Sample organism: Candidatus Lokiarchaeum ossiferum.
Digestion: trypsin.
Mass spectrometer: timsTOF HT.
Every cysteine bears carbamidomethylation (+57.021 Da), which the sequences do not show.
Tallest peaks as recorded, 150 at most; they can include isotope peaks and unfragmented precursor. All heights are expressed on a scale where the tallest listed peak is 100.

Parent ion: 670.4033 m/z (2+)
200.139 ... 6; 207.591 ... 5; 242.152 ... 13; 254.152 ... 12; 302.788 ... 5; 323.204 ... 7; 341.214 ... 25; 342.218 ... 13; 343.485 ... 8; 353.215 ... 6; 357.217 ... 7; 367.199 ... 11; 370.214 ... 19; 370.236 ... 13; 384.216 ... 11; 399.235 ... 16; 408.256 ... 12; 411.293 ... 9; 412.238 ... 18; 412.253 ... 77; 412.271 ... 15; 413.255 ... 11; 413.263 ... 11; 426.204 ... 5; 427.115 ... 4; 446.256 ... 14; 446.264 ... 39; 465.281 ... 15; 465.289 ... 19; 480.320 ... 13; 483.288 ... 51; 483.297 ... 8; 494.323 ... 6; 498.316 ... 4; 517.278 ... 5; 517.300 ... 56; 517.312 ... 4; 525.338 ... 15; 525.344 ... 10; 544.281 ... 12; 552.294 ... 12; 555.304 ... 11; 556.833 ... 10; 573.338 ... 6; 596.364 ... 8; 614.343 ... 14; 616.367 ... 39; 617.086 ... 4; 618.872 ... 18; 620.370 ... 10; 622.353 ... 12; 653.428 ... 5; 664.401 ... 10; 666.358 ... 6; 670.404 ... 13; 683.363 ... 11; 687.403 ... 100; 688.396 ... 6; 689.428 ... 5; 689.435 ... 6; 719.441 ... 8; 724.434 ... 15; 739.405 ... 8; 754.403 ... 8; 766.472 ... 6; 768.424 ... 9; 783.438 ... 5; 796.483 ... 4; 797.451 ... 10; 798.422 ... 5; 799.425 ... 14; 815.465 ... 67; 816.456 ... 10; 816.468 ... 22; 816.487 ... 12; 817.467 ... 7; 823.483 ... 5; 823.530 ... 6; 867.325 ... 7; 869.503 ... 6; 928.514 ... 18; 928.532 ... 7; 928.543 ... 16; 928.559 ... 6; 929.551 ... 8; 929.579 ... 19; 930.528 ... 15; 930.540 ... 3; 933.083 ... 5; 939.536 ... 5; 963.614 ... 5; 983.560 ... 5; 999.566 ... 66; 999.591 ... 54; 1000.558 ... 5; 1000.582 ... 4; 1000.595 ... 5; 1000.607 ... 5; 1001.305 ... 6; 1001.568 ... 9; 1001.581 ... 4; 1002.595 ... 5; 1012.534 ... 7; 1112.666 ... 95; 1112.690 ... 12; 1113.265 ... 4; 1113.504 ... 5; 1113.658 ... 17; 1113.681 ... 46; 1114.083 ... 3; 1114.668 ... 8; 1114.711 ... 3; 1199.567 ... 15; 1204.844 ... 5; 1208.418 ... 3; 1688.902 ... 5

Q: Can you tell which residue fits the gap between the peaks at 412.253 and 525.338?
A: The peaks are 113.085 apart, matching leucine or isoleucine (L/I) with residue mass 113.084.

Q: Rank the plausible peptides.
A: NILAIQAVAEAVK (near certain, 99%)

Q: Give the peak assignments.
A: 687.403 is y7; 1112.666 is y11; 412.253 is b4; 815.465 is y8; 517.300 is y5; 999.591 is y10; 616.367 is y6; 446.264 is y4; 341.214 is b3; 816.468 is y8 M+1; 399.235 is y8-H2O 2+; 928.543 is y9; 724.434 is b7; 525.338 is b5; 242.152 is int. IQ; 342.218 is b3 M+1; 670.404 is precursor 2+; 413.255 is b4 M+1; 797.451 is y8-H2O; 556.833 is y11 2+; 411.293 is int. ILAI; 929.551 is y9 M+1; 817.467 is y8 M+2; 323.204 is b3-H2O; 200.139 is a2; 1000.595 is y10 M+1; 798.422 is y8-NH3

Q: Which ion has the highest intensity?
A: m/z 687.403 is y7: the last 7 residues (AVAEAVK), charge 1+.

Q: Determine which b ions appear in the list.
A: b3, b4, b5 and b7.